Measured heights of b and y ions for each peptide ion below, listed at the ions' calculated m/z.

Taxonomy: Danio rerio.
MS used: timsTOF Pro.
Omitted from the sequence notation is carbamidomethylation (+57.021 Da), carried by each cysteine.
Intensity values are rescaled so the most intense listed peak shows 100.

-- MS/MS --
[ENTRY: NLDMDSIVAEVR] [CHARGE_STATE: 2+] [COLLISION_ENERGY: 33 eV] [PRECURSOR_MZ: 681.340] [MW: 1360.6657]
m/z | norm. int. | annotation
228.134 | 87 | b2
343.161 | 47 | b3
403.230 | 98 | y3
474.267 | 53 | y4
573.336 | 23 | y5
589.229 | 40 | b5
676.261 | 77 | b6
686.420 | 79 | y6
773.452 | 100 | y7
789.345 | 47 | b7
888.413 | 53 | b8
888.479 | 21 | y8
1134.546 | 19 | y10

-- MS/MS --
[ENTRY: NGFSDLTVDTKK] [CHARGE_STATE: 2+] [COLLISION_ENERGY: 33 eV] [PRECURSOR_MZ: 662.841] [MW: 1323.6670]
m/z | norm. int. | annotation
275.208 | 35 | y2
319.140 | 34 | b3
376.255 | 40 | y3
406.172 | 5 | b4
491.282 | 42 | y4
521.199 | 13 | b5
590.351 | 30 | y5
634.283 | 8 | b6
691.398 | 100 | y6
735.331 | 25 | b7
804.483 | 46 | y7
919.509 | 21 | y8
949.426 | 6 | b9
1006.542 | 35 | y9
1153.610 | 5 | y10

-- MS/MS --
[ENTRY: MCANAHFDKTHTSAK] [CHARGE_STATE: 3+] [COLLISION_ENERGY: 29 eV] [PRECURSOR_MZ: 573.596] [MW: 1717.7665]
m/z | norm. int. | annotation
218.150 | 53 | y2
272.148 | 69 | y5++
292.078 | 50 | b2
305.182 | 55 | y3
322.672 | 42 | y6++
363.116 | 45 | b3
406.230 | 70 | y4
444.233 | 31 | y8++
517.767 | 55 | y9++
538.226 | 50 | b9++
543.289 | 10 | y5
548.196 | 52 | b5
586.296 | 86 | y10++
621.815 | 36 | y11++
644.336 | 60 | y6
657.279 | 53 | b11++
678.836 | 55 | y12++
685.254 | 23 | b6
714.355 | 100 | y13++
772.431 | 43 | y7
794.370 | 93 | y14++
832.323 | 27 | b7
887.458 | 12 | y8
947.350 | 45 | b8
1034.526 | 26 | y9
1242.623 | 10 | y11

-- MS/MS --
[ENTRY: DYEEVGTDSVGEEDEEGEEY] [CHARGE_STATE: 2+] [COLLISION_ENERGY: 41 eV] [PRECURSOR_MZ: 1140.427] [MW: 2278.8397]
m/z | norm. int. | annotation
279.098 | 11 | b2
311.124 | 25 | y2
408.140 | 59 | b3
440.166 | 9 | y3
497.188 | 51 | y4
537.183 | 100 | b4
626.230 | 39 | y5
636.251 | 65 | b5
693.273 | 21 | b6
755.273 | 35 | y6
794.320 | 29 | b7
870.300 | 14 | y7
909.347 | 5 | b8
996.379 | 24 | b9
999.343 | 25 | y8
1095.448 | 5 | b10
1128.385 | 6 | y9
1152.469 | 19 | b11
1185.407 | 22 | y10
1281.512 | 19 | b12
1284.475 | 11 | y11
1371.507 | 17 | y12
1410.554 | 26 | b13
1525.581 | 5 | b14

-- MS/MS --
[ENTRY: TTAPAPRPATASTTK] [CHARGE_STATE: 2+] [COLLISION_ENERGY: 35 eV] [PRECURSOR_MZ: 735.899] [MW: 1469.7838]
m/z | norm. int. | annotation
248.160 | 66 | y2
349.208 | 57 | y3
436.240 | 97 | y4
442.230 | 97 | b5
507.277 | 34 | y5
695.383 | 94 | b7
776.415 | 100 | y8
1029.569 | 26 | y10
1100.606 | 94 | y11

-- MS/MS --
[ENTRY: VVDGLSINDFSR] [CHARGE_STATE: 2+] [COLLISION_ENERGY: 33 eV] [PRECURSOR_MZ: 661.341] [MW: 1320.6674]
m/z | norm. int. | annotation
262.151 | 9 | y2
314.171 | 17 | b3
371.193 | 80 | b4
409.219 | 85 | y3
484.277 | 9 | b5
524.246 | 38 | y4
571.309 | 31 | b6
638.289 | 57 | y5
684.393 | 38 | b7
751.373 | 43 | y6
798.436 | 10 | b8
838.405 | 100 | y7
951.489 | 16 | y8
1008.511 | 46 | y9
1123.538 | 79 | y10
1222.606 | 44 | y11

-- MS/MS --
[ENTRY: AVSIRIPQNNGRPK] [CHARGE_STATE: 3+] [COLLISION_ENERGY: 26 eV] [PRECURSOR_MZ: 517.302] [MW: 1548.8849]
m/z | norm. int. | annotation
258.145 | 13 | b3
286.169 | 12 | y5++
400.267 | 3 | y3
455.746 | 11 | y8++
457.288 | 8 | y4
490.288 | 15 | b9++
512.288 | 13 | y9++
527.330 | 2 | b5
571.331 | 7 | y5
590.339 | 10 | y10++
640.414 | 5 | b6
646.881 | 13 | y11++
653.871 | 8 | b12++
685.374 | 15 | y6
690.397 | 100 | y12++
739.931 | 14 | y13++
813.433 | 2 | y7
865.525 | 5 | b8
910.485 | 6 | y8
1023.569 | 6 | y9

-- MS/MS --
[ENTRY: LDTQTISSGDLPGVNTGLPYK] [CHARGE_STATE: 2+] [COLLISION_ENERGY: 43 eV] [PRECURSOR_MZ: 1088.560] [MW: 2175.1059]
m/z | norm. int. | annotation
310.176 | 46 | y2
407.229 | 39 | y3
458.225 | 33 | b4
520.313 | 17 | y4
559.272 | 25 | b5
577.334 | 23 | y5
672.356 | 21 | b6
678.382 | 27 | y6
759.388 | 21 | b7
792.425 | 59 | y7
846.420 | 14 | b8
903.442 | 19 | b9
1018.469 | 29 | b10
1045.568 | 100 | y10
1131.553 | 35 | b11
1158.652 | 19 | y11
1273.679 | 10 | y12
1330.700 | 9 | y13
1384.695 | 9 | b14
1417.732 | 13 | y14
1504.764 | 24 | y15

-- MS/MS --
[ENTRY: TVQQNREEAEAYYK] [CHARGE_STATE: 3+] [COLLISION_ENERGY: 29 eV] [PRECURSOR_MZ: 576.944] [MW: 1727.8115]
m/z | norm. int. | annotation
201.123 | 25 | b2
310.176 | 42 | y2
329.182 | 18 | b3
473.239 | 25 | y3
501.724 | 22 | y8++
544.277 | 20 | y4
579.775 | 23 | y9++
593.278 | 14 | b10++
628.797 | 25 | b11++
636.796 | 20 | y10++
673.319 | 16 | y5
700.826 | 39 | y11++
727.385 | 24 | b6
744.356 | 16 | y6
764.855 | 100 | y12++
814.389 | 21 | y13++
873.399 | 4 | y7
985.470 | 4 | b8
1002.441 | 16 | y8
1158.543 | 5 | y9